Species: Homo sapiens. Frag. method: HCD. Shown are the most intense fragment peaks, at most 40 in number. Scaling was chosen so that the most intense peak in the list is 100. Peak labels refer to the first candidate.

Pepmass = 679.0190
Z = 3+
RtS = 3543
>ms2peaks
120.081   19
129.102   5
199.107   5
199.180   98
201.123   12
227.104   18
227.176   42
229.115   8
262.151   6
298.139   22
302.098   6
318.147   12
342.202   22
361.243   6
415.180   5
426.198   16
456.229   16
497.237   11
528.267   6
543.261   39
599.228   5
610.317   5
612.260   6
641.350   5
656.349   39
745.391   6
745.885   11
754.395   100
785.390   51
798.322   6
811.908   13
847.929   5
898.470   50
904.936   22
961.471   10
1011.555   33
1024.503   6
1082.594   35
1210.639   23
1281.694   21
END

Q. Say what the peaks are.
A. 199.107 -> PE-CO internal, 199.180 -> a2+, 201.123 -> IS internal, 227.104 -> PE internal, 227.176 -> b2+, 229.115 -> LD internal, 262.151 -> y2+, 298.139 -> PEA internal, 302.098 -> DAD internal, 342.202 -> b3+, 415.180 -> LDAD internal, 426.198 -> PEAQ internal, 456.229 -> y4+, 497.237 -> PEAQA internal, 528.267 -> b5+, 543.261 -> y5+, 610.317 -> PEAQAL internal, 641.350 -> y12++, 656.349 -> y6+, 745.391 -> y14-H2O++, 745.885 -> y14-NH3++, 754.395 -> y14++, 785.390 -> y7+, 811.908 -> y15++, 898.470 -> y8+, 904.936 -> y17++, 961.471 -> y18++, 1011.555 -> y9+, 1024.503 -> b10+, 1082.594 -> y10+, 1210.639 -> y11+, 1281.694 -> y12+

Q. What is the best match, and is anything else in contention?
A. ILDADPEAQALLEISGHSR
ID confidence: firm

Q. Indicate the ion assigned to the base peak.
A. At m/z 754.395: y14++, corresponding to the last 14 residues (PEAQALLEISGHSR), charge 2+.